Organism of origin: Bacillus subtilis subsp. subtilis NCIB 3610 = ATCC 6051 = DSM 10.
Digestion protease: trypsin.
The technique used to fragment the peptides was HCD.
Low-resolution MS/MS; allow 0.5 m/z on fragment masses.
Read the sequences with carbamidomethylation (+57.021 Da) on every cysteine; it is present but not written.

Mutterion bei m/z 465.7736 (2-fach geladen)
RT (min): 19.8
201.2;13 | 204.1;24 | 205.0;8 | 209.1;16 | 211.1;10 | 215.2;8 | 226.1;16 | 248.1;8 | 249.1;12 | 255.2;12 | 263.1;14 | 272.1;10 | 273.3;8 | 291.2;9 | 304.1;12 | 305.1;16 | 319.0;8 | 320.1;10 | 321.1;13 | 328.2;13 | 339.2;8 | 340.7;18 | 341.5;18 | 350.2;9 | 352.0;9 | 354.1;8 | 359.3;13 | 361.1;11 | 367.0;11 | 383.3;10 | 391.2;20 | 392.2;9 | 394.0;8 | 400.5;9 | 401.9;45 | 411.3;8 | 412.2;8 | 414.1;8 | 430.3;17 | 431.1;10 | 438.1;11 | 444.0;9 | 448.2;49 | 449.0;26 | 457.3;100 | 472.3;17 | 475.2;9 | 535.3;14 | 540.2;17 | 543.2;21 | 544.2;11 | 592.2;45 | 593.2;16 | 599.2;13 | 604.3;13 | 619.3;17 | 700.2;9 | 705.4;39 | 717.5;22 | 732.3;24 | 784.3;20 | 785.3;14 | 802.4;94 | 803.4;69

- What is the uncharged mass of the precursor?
  The m/z less the proton mass (1.00728), all multiplied by 2, is 929.533 Da.

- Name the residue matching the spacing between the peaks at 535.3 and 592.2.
  The gap amounts to 56.9; the matching residue is glycine (G) at residue mass 57.0.

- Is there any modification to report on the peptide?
  Negative.

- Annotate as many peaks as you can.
  y8 802.4
y4 448.2
y6 592.2
y8++ 401.9
y7 705.4
y3 391.2
b6 540.2
b7-H2O 619.3
y6 isotope 593.2
b2 226.1
b2-NH3 209.1
y5 535.3
b3-H2O 321.1
b3 339.2

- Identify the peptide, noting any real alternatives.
  KPIGSGPFK 99%